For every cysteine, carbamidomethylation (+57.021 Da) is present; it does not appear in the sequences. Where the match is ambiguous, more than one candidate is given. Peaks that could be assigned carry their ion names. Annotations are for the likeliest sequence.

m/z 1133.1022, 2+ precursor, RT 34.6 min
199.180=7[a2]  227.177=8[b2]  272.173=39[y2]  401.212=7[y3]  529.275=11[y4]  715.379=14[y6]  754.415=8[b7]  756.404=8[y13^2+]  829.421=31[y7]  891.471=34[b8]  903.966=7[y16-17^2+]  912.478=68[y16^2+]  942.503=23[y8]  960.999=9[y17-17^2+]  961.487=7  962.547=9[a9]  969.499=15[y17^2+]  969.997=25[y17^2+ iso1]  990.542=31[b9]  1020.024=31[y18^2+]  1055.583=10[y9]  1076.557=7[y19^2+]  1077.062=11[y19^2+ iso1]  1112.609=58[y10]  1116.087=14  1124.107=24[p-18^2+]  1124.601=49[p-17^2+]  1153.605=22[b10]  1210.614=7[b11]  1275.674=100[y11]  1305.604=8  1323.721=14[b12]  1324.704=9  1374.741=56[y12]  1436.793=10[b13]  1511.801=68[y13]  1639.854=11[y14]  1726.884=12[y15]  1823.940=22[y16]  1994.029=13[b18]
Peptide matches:
1. ILTNPSQHVYGLINSVQEPR (99%)
PTMs: none
Formula: C100H161N29O31
Theoretical neutral mass: 2264.1913 Da
Precursor mass error: -0.7 ppm
Share of listed intensity explained: 96%
Bonds covered: 17 of 19
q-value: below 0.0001
Protein match: Multiple sugar-binding protein (msmE, A0A0D8FU92)
Taxon: Ferrimicrobium acidiphilum
Precursor neutral mass: 2264.190 Da
Residues whose order the peaks leave open: S15-V16, P19-R20

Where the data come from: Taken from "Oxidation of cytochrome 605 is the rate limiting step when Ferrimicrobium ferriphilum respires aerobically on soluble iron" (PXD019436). Biological source: Ferrimicrobium acidiphilum DSM 19497. Recorded for this sample: strain: DSM 19497; material: cells. Digest: trypsin. Instrument used: Orbitrap Fusion. Fragmentation used: HCD.